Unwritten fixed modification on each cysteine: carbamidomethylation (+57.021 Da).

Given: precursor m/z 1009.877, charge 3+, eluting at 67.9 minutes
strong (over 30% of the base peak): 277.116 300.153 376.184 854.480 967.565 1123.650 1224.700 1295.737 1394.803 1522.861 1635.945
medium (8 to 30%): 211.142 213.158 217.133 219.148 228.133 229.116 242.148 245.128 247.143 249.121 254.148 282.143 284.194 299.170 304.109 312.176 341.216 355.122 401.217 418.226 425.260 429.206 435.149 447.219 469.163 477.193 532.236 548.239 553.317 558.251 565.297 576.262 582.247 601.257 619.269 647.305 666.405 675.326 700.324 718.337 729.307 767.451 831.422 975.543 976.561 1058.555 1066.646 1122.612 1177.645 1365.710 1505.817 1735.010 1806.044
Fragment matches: {"312.176": "y2 +HR", "425.260": "y3 +I", "553.317": "y4 +Q", "666.405": "y5 +L", "767.451": "y6 +T", "854.480": "y7 +S", "967.565": "y8 +I", "1123.650": "y10 +GV", "1224.700": "y11 +T", "1295.737": "y12 +A", "1394.803": "y13 +V", "1522.861": "y14 +Q", "1635.945": "y15 +L", "1735.010": "y16 +V", "1806.044": "y17 +A", "300.153": "b3 +EAV", "447.219": "b4 +F", "576.262": "b5 +E", "675.326": "b6 +V", "282.143": "b3-H2O", "429.206": "b4-H2O", "558.251": "b5-H2O", "213.158": "internal VL", "219.148": "internal VF-CO", "228.133": "internal QV", "229.116": "internal EV", "242.148": "internal LQ", "245.128": "internal MI", "247.143": "internal VF", "249.121": "internal FE-CO", "277.116": "internal FE", "284.194": "internal IAV", "299.170": "internal QVA", "341.216": "internal VLQ", "376.184": "internal VFE", "435.149": "internal SDTM"}
Match: EAVFEVSDTMIAVLQVATGVISTLQIHR
Confidence: 0.99
Modifications: none
Elemental formula: C134H223N35O42S
Matched intensity: 73%
Bond coverage: 19 of 27
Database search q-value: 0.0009
Measured neutral mass: 3026.609 Da
Stretches of unproven order: E1-V3, S7-I11, G19-V20, H27-R28

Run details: Sample conditions: material: liver. Enzyme: trypsin. The data were collected using HCD fragmentation.